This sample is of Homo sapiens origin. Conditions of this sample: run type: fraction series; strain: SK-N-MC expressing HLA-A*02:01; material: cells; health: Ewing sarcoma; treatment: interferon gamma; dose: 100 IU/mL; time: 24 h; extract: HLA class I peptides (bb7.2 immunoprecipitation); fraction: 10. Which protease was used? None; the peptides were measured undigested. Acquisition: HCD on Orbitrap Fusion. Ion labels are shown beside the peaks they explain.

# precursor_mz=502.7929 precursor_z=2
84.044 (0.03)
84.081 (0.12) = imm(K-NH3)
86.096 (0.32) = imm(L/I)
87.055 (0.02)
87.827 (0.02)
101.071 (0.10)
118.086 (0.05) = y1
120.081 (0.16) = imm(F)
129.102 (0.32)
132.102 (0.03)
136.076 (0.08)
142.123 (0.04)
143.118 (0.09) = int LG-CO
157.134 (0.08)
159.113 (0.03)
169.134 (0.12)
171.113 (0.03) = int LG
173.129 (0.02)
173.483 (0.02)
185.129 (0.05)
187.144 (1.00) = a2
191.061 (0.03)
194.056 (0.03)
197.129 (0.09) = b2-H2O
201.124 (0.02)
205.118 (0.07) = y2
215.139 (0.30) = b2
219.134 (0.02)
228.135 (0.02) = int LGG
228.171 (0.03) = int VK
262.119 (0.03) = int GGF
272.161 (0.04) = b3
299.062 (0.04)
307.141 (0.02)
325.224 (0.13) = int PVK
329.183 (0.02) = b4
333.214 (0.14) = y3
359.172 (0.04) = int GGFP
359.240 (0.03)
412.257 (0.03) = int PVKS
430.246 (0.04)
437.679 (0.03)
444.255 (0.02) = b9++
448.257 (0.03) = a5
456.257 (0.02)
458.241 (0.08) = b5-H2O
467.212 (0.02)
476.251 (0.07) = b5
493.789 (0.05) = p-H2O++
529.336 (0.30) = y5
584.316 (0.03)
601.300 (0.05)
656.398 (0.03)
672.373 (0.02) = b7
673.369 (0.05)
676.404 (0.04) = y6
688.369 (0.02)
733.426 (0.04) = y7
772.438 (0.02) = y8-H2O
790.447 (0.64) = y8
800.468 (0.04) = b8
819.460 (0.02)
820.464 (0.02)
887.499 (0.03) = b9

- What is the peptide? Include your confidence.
  TLGGFPVKSV
ID confidence: 99%
Lower-ranked matches: none

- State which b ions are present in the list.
  b2, b3, b4, b5, b7, b8 and b9.

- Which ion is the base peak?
  What appears at m/z 187.144 is a2, namely the first 2 residues (TL), charge 1+, minus CO.

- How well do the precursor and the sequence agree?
  A theoretical m/z of 502.7924 puts the error at +1.0 ppm.